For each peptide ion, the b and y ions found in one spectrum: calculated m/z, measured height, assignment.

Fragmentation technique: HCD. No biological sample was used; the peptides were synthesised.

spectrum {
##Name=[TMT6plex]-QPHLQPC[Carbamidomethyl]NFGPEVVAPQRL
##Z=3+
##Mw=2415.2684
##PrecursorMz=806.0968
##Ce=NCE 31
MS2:
296.674 , 22 = b3(2+)
353.216 , 22 = b4(2+)
358.229 , 17 = b1
417.245 , 78 = b5(2+)
504.795 , 6 = y9(2+)
513.314 , 33 = y4
545.787 , 11 = b7(2+)
584.352 , 28 = y5
592.340 , 28 = b3
602.808 , 28 = b8(2+)
676.343 , 33 = b9(2+)
683.420 , 28 = y6
704.853 , 28 = b10(2+)
782.488 , 11 = y7
792.404 , 44 = y14(2+)
817.901 , 17 = b12(2+)
833.483 , 100 = b5
867.435 , 17 = b13(2+)
916.969 , 6 = b14(2+)
1008.584 , 50 = y9
1065.605 , 72 = y10
1204.609 , 6 = b8
1212.674 , 22 = y11
1326.716 , 17 = y12
1583.800 , 22 = y14
}

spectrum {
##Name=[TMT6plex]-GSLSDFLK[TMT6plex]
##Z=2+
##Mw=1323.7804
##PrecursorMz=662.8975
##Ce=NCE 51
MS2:
287.192 , 41 = b1
374.224 , 72 = b2
376.276 , 34 = y1
487.308 , 23 = b3
489.360 , 12 = y2
574.340 , 20 = b4
636.428 , 8 = y3
689.367 , 100 = b5
836.435 , 5 = b6
838.487 , 4 = y5
}

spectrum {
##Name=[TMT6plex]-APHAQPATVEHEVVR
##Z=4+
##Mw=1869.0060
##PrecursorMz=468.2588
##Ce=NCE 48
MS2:
175.119 , 26 = y1
268.163 , 43 = b3(2+)
274.187 , 5 = y2
301.207 , 100 = b1
303.682 , 11 = b4(2+)
320.182 , 3 = y5(2+)
367.711 , 16 = b5(2+)
373.256 , 11 = y3
398.260 , 38 = b2
484.762 , 1 = y8(2+)
502.298 , 14 = y4
535.319 , 19 = b3
606.356 , 10 = b4
639.357 , 10 = y5
734.415 , 4 = b5
768.400 , 5 = y6
867.468 , 2 = y7
968.516 , 2 = y8
1039.553 , 2 = y9
}

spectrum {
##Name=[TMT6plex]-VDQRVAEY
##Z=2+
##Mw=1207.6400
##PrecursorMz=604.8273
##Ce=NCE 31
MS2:
182.081 , 8 = y1
311.124 , 2 = y2
329.239 , 7 = b1
364.716 , 12 = b4(2+)
414.250 , 4 = b5(2+)
444.266 , 88 = b2
449.769 , 5 = b6(2+)
514.290 , 33 = b7(2+)
572.324 , 4 = b3
765.389 , 100 = y6
880.416 , 14 = y7
}

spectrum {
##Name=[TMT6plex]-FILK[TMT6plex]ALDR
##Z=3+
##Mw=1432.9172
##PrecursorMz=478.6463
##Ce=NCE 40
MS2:
175.119 , 100 = y1
290.146 , 5 = y2
377.239 , 24 = b1
403.230 , 3 = y3
416.266 , 3 = y5(2+)
472.808 , 6 = y6(2+)
474.267 , 8 = y4
480.836 , 36 = b4(2+)
490.323 , 23 = b2
516.354 , 22 = b5(2+)
529.350 , 11 = y7(2+)
572.897 , 6 = b6(2+)
603.407 , 15 = b3
630.410 , 21 = b7(2+)
831.525 , 2 = y5
944.609 , 3 = y6
1057.693 , 2 = y7
}

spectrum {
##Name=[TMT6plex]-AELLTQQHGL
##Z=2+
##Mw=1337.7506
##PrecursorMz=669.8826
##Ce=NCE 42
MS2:
132.102 , 2 = y1
189.123 , 1 = y2
301.207 , 18 = b1
326.182 , 40 = y3
430.250 , 73 = b2
543.334 , 100 = b3
575.825 , 1 = b8(2+)
656.418 , 75 = b4
757.466 , 34 = b5
885.524 , 20 = b6
1013.583 , 8 = b7
}

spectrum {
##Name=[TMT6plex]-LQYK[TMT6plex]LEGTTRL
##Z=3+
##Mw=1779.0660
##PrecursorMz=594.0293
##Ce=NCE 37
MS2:
288.203 , 11 = y2
343.254 , 78 = b1
471.313 , 33 = b2
496.321 , 89 = b4(2+)
547.320 , 67 = y5
552.863 , 67 = b5(2+)
573.856 , 22 = y8(2+)
617.384 , 100 = b6(2+)
645.895 , 44 = b7(2+)
655.388 , 33 = y9(2+)
676.362 , 33 = y6
696.419 , 56 = b8(2+)
719.417 , 100 = y10(2+)
746.942 , 44 = b9(2+)
789.446 , 22 = y7
}

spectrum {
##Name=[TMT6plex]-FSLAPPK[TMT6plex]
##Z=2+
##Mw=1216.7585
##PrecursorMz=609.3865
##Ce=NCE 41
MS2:
376.276 , 82 = y1
377.239 , 28 = b1
464.271 , 67 = b2
473.328 , 56 = y2
570.381 , 100 = y3
577.355 , 60 = b3
641.418 , 20 = y4
648.392 , 49 = b4
745.445 , 2 = b5
754.502 , 2 = y5
841.534 , 4 = y6
}

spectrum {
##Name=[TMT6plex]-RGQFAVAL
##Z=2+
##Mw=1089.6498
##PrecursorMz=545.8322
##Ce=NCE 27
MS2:
132.102 , 33 = y1
203.139 , 88 = y2
302.207 , 7 = y3
359.714 , 12 = b4(2+)
386.271 , 5 = b1
395.232 , 52 = b5(2+)
443.293 , 4 = b2
444.766 , 100 = b6(2+)
480.285 , 71 = b7(2+)
571.351 , 6 = b3
718.420 , 4 = b4
789.457 , 18 = b5
888.525 , 15 = b6
}

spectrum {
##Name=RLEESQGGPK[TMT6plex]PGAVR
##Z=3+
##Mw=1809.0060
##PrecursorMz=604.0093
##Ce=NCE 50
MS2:
175.119 , 100 = y1
270.192 , 9 = b2
274.187 , 9 = y2
399.235 , 28 = b3
499.299 , 29 = y5
528.278 , 15 = b4
615.310 , 11 = b5
656.365 , 10 = b10(2+)
743.368 , 7 = b6
857.411 , 15 = b8
954.464 , 29 = b9
}